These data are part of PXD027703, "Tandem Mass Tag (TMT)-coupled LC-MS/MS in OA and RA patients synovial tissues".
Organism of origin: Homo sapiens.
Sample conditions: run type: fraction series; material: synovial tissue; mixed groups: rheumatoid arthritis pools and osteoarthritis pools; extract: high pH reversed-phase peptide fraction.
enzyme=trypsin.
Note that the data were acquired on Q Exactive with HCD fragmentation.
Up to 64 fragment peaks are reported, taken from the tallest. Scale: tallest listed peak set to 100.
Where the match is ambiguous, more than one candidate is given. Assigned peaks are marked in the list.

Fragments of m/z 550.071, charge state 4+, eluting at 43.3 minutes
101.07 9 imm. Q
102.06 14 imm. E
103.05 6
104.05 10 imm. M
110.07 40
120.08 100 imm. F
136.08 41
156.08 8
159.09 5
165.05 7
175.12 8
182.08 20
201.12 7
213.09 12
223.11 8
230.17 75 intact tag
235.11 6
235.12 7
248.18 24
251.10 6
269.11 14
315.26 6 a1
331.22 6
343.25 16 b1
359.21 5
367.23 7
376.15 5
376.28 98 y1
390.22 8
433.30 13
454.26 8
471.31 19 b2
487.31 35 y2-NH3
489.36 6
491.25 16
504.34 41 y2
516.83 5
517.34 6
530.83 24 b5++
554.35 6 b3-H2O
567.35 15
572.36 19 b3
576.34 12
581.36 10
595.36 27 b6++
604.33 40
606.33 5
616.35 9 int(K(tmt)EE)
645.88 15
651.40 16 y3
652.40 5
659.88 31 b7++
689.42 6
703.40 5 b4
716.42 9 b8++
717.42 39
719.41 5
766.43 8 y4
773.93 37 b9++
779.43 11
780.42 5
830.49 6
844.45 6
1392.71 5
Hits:
#1 (tmt)-LQTMK(tmt)EELDFQK(tmt), confident
Mods: a TMT 6/10/11-plex tag on the N-terminus, a TMT 6/10/11-plex tag on K5 and a TMT 6/10/11-plex tag on K12
Chemical formula: C90[13C]12H168N19[15N]3O28S
Monoisotopic mass: 2196.2433 Da
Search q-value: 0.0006
Protein's organism: Homo sapiens
Neutral mass: 2196.255 Da
Residues whose order the peaks leave open: none